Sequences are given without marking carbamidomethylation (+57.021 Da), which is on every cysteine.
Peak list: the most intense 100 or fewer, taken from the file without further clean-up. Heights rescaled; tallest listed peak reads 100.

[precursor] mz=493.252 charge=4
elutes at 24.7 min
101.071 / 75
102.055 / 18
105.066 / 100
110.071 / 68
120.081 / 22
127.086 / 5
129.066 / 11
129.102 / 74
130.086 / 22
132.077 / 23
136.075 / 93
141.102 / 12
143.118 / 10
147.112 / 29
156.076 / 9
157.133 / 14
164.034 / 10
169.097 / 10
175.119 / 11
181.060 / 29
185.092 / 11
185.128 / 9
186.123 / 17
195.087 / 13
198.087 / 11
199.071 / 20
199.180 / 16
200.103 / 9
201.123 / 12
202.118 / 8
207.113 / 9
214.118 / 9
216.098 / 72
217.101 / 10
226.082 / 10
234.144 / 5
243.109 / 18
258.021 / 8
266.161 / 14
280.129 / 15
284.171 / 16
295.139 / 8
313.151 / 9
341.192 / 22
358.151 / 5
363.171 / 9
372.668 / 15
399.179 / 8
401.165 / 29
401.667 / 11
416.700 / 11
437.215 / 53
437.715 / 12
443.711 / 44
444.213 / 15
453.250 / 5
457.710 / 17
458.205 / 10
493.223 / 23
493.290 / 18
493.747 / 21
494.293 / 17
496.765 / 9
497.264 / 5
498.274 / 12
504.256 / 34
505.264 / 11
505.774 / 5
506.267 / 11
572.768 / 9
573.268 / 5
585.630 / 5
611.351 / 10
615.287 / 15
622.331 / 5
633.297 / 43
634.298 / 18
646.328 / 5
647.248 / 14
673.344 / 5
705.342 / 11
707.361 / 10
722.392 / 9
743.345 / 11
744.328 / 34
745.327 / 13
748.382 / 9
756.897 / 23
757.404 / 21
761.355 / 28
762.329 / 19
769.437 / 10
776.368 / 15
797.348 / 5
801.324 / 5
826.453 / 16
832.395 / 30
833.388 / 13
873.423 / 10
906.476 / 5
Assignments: 147.112 (y1), 284.171 (y2), 341.192 (y3), 504.256 (y4), 633.297 (y5), 761.355 (y6), 832.395 (y7), 416.700 (y7++), 572.768 (y10++), 707.361 (y12++), 756.897 (y13++), 585.630 (y15+++), 216.098 (b2), 458.205 (b4), 826.453 (b7), 505.774 (b9++), 129.102 (y1-H2O), 130.086 (y1-NH3), 266.161 (y2-H2O), 615.287 (y5-H2O), 743.345 (y6-H2O), 744.328 (y6-NH3), 372.668 (y6-NH3++), 748.382 (y13-NH3++), 198.087 (b2-H2O), 199.071 (b2-NH3), 906.476 (b8-NH3), 453.250 (b8-H2O++), 496.765 (b9-H2O++), 185.092 (int(PS)), 195.087 (int(GH)), 200.103 (int(QA)), 243.109 (int(QN)), 295.139 (int(PSQ-H2O)), 313.151 (int(PSQ)), 358.151 (int(YGH)), 498.274 (int(NQVR)), 101.071 (imm(Q)), 102.055 (imm(E)), 110.071 (imm(H)), 136.075 (imm(Y)), 217.101 (b2 isotope), 497.264 (b9-H2O++ isotope), 505.264 (y4 isotope), 573.268 (y10++ isotope), 634.298 (y5 isotope), 745.327 (y6-NH3 isotope), 757.404 (y13++ isotope)
Peptide call: SQNQVRIPSQAQEYGHK
ID confidence: 99%
Chemical formula: C83H132N28O28 | Explained intensity: 56% | From protein: Semenogelin-2 (SEMG2, Q02383) | Residues: 386-402 | Organism: Homo sapiens

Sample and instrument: The analysed material came from Homo sapiens. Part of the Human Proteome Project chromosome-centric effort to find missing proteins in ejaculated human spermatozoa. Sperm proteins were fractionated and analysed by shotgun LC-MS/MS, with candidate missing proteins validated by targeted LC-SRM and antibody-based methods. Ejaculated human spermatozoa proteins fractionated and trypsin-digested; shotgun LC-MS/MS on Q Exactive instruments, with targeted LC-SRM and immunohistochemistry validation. Digestion protease: trypsin. MS2 fragmentation method: HCD.